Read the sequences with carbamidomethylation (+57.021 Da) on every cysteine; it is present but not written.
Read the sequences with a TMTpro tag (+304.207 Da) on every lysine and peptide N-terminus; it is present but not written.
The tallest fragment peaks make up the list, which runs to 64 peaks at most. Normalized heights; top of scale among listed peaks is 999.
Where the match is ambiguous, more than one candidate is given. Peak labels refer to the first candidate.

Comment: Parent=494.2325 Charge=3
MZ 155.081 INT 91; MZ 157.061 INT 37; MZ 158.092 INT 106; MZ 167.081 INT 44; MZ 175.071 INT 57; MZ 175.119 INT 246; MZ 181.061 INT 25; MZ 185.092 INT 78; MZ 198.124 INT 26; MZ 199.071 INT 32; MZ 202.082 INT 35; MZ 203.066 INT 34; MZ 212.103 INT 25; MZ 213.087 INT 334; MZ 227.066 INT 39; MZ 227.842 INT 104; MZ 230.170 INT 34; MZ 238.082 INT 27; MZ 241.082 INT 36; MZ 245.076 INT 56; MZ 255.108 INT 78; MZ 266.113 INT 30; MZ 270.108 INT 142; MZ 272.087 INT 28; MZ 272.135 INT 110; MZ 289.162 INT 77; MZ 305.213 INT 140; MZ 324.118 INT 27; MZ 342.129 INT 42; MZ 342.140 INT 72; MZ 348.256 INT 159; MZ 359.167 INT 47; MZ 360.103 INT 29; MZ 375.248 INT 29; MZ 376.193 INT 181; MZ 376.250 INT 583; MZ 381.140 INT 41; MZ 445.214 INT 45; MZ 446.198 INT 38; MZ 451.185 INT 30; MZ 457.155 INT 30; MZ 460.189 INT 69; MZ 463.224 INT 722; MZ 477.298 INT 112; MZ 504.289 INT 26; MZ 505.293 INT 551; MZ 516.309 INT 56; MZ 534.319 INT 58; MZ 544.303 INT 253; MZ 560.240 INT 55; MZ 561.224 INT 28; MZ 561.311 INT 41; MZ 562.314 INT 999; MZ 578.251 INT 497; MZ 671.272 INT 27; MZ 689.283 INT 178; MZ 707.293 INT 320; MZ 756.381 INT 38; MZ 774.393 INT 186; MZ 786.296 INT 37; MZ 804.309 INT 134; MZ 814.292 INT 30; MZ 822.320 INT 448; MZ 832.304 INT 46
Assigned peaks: {"155.081": "internal GP", "157.061": "internal SS-H2O", "158.092": "y1-NH3", "175.071": "internal SS", "175.119": "y1", "185.092": "internal PD-CO", "202.082": "internal SN", "203.066": "internal DS", "213.087": "internal PD", "227.066": "internal DE-H2O", "245.076": "internal DE", "270.108": "internal GPD", "272.135": "y2-NH3", "289.162": "y2", "305.213": "intact tag", "324.118": "internal PDE-H2O", "342.129": "internal PDE", "348.256": "a1", "359.167": "y3-NH3", "360.103": "internal DED", "376.193": "y3", "376.250": "b1", "445.214": "y4-H2O", "446.198": "y4-NH3", "451.185": "y8-H2O++", "457.155": "internal PDED", "460.189": "y8++", "463.224": "y4", "477.298": "a2", "505.293": "b2", "534.319": "a3", "544.303": "b3-H2O", "560.240": "y5-H2O", "561.224": "y5-NH3", "562.314": "b3", "578.251": "y5", "689.283": "y6-H2O", "707.293": "y6", "756.381": "b5-H2O", "774.393": "b5", "804.309": "y7-H2O", "822.320": "y7"}
What it could be:
1. AEGPDEDSSNR (confidence 0.99)
Modifications: only the fixed ones
Precursor error: -0.4 ppm
Backbone bonds with an ion: 10 of 10
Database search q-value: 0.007
Protein's organism: Homo sapiens
Peptide ends: one end was not made by the enzyme
Order not fixed by the main ion series: none

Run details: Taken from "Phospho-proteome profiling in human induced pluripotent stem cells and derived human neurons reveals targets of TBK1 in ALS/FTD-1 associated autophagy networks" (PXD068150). Source organism: Homo sapiens. Sample details: method: TMTpro 18-plex, Orbitrap HCD MS2. Proteolysis was carried out with trypsin. How were the ions fragmented? By HCD.